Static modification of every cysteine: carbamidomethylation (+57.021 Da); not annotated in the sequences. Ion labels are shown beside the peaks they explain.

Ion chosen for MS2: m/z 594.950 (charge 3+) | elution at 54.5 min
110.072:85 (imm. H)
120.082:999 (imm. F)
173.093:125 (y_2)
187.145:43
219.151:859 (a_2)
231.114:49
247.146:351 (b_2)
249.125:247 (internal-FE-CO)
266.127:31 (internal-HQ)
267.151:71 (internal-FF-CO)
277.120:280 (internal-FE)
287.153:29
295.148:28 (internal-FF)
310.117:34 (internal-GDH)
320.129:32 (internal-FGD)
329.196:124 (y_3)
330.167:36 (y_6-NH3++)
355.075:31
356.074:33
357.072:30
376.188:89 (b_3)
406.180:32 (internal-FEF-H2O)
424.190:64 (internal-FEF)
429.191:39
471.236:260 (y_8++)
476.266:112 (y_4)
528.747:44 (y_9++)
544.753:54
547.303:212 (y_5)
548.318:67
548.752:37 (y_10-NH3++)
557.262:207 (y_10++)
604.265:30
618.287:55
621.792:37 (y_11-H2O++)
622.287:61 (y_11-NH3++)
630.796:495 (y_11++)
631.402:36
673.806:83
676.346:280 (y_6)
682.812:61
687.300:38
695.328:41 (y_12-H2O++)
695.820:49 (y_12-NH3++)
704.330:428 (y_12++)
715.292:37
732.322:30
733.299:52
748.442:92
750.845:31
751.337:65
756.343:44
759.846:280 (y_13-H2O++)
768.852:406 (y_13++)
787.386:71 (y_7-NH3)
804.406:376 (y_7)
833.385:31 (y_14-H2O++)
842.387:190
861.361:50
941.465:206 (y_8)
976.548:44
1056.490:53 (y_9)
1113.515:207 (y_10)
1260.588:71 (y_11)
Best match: VFEFFGDHQEAFRPG (prob. 0.99)
Modifications: none | Theoretical neutral mass: 1781.8162 Da | Backbone bonds with an ion: 12 of 14 | Protein match: Natural cytotoxicity triggering receptor 3 ligand 1 (NCR3LG1, Q68D85) | Organism: Homo sapiens | Observed mass: 1781.828 Da

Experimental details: The sample under study is from Homo sapiens. Fragmentation method: HCD.